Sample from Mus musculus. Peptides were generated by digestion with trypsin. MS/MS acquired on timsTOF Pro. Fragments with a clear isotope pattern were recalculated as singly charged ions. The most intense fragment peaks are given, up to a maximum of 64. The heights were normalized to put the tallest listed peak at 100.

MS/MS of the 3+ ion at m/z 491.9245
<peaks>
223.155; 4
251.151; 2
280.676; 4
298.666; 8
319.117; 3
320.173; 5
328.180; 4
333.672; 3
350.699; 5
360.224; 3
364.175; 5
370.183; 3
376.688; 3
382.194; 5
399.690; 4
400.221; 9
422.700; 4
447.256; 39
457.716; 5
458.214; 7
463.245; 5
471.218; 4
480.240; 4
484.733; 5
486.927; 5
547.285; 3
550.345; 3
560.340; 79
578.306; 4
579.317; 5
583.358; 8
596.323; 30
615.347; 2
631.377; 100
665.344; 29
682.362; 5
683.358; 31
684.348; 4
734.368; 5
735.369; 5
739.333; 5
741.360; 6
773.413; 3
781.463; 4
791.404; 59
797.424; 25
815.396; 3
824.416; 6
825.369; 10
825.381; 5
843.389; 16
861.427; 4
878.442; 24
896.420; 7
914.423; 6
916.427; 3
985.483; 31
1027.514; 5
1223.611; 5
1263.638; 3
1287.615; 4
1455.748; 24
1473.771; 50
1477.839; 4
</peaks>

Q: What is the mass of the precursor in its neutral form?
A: Mass (neutral) 1472.752 Da, computed as (m/z − 1.00728) × 3.

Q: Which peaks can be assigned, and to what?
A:
  223.155 a2
  251.151 b2
  280.676 y5++
  298.666 b4++
  333.672 b5-NH3++
  360.224 y3
  364.175 b3-H2O
  382.194 b3
  447.256 y4
  457.716 b7++
  560.340 y5
  578.306 b4-H2O
  596.323 b4
  631.377 y6
  665.344 b5-H2O
  683.358 b5
  791.404 y7
  815.396 a6
  825.369 b6-H2O
  843.389 b6
  861.427 y8-NH3
  878.442 y8
  896.420 b7-H2O
  914.423 b7
  1027.514 b8
  1223.611 y10

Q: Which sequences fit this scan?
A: HIMK(+86.04)SC(+57.02)ALSNVK (confidence 90%)